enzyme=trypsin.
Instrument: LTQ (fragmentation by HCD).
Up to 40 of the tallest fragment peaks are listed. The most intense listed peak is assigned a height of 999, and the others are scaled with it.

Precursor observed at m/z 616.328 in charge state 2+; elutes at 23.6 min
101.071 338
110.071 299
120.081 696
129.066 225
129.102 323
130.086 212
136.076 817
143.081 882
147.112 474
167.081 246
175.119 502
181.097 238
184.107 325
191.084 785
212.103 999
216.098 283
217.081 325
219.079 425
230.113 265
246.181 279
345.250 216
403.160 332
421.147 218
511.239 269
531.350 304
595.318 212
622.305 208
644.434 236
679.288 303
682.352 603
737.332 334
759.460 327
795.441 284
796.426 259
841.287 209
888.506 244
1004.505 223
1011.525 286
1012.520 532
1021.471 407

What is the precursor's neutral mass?
1230.641 Da, the result of (m/z minus 1.00728) times 2.

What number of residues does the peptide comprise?
12 residues long.

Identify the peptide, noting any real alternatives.
GATNEDISVVVK, 99%

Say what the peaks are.
| m/z | ion |
|---|---|
| 212.10 | b3-H2O |
| 147.11 | y1 |
| 101.07 | a2 |
| 759.46 | y7 |
| 129.10 | y1-H2O |
| 531.35 | y5 |
| 246.18 | y2 |
| 230.11 | b3 |
| 888.51 | y8 |
| 644.43 | y6 |
| 129.07 | b2 |
| 345.25 | y3 |
| 130.09 | y1-NH3 |

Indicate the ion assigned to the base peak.
m/z 212.103, ion b3-H2O, the first 3 residues (GAT), charge 1+ after loss of water.